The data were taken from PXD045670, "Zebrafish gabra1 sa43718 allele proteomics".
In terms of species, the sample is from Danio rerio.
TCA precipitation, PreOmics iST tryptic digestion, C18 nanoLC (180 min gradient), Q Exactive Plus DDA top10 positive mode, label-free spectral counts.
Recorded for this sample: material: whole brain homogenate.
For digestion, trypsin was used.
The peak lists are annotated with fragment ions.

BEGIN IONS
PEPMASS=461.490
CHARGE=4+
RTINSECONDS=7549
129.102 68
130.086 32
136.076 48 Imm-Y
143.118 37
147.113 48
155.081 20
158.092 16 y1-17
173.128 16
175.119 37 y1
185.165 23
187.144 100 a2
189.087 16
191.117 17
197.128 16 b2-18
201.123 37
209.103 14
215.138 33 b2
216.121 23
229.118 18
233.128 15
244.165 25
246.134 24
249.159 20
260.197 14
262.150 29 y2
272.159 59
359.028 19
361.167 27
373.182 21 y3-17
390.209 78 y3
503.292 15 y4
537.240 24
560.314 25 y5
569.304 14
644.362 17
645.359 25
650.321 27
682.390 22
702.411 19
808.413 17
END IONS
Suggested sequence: TLEAHLKPYDDGLQSR (prob. 90%)
Modifications: none; Calculated monoisotopic mass: 1841.9272 Da; Matched intensity: 36%; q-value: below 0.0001; Source protein: Sodium/potassium-transporting ATPase subunit beta (atp1b4, E7F9R1); Residues: 171-186; Protein's organism: Danio rerio; Neutral mass: 1841.931 Da; Order not fixed by the main ion series: T1-L2, E3-D11